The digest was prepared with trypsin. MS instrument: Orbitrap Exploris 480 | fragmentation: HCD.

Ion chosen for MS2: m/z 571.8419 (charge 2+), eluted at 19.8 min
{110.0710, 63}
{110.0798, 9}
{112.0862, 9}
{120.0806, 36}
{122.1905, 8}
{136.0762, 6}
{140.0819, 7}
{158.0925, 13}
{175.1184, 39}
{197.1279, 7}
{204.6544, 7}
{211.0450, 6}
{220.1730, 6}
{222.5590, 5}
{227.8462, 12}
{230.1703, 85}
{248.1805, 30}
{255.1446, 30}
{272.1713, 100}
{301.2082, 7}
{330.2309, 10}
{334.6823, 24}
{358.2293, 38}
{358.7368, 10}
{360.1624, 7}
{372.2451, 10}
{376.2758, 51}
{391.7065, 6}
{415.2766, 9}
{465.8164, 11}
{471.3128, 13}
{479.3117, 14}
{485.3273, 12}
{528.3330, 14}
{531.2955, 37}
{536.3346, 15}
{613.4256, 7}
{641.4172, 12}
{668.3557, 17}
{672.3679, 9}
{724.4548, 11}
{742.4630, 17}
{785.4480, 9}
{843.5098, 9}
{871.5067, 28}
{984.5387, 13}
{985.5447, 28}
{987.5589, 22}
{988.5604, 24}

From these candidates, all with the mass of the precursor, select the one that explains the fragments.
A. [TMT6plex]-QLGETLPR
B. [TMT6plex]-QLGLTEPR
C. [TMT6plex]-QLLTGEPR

Chosen: B ([TMT6plex]-QLGLTEPR). Count of matched b and y ions: 8 for A, 10 for B and 8 for C.

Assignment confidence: 0.99
Fragment assignments:
175.1184 y1
272.1713 y2
672.3679 y6
785.4480 y7
358.2293 b1
471.3128 b2
528.3330 b3
641.4172 b4
742.4630 b5
871.5067 b6
158.0925 y1-NH3
255.1446 y2-NH3
724.4548 b5-H2O
330.2309 a1
613.4256 a4
843.5098 a6
112.0862 imm(R-NH3)
230.1703 whole tag